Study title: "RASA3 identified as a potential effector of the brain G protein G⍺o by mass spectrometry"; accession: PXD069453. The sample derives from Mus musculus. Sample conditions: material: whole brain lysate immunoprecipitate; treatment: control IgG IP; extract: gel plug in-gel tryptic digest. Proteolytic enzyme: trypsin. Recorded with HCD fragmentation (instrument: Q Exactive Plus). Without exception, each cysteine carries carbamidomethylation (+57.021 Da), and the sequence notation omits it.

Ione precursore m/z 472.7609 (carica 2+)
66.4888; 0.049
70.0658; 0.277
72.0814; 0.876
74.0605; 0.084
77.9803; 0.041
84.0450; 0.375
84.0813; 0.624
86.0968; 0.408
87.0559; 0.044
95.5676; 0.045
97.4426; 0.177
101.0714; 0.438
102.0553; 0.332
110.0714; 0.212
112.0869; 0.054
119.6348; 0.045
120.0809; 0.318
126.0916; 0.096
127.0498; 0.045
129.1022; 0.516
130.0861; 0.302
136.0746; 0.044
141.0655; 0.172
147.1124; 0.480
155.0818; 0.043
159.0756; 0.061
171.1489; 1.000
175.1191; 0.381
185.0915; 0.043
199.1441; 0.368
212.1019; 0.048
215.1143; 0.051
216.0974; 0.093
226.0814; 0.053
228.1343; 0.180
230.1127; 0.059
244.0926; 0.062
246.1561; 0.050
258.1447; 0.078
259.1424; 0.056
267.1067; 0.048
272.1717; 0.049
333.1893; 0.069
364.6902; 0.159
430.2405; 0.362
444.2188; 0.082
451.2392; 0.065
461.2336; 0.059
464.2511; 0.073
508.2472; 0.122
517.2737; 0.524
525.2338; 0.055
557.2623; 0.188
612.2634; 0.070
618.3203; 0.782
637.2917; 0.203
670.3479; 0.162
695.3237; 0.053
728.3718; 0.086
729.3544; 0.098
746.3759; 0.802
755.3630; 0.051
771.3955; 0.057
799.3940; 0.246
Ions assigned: 175.1191 (y_1 +R); 246.1561 (y_2 +A); 333.1893 (y_3 +S); 430.2405 (y_4 +P); 517.2737 (y_5 +S); 259.1424 (y_5²⁺); 618.3203 (y_6 +T); 746.3759 (y_7 +Q); 199.1441 (b_2 +VV); 728.3718 (y_7-H2O); 729.3544 (y_7-NH3); 364.6902 (y_7-H2O²⁺); 171.1489 (a_2); 464.2511 (precursor-NH3²⁺); 141.0655 (internal-SA-H2O); 159.0756 (internal-SA); 185.0915 (internal-SP); 212.1019 (internal-QT-H2O); 228.1343 (internal-VQ); 230.1127 (internal-QT); 70.0658 (imm. P); 72.0814 (imm. V); 74.0605 (imm. T); 84.0450 (imm. Q-NH3); 101.0714 (imm. Q); 112.0869 (imm. R-NH3)
Best hit: VVQTSPSAR
ID confidence: 0.99
Alternatives: none found
PTMs: none
Elemental formula: C39H69N13O14
Theoretical neutral mass: 943.5087 Da
Error: -1.5 ppm
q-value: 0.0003
Protein's organism: Mus musculus
Neutral mass: 943.507 Da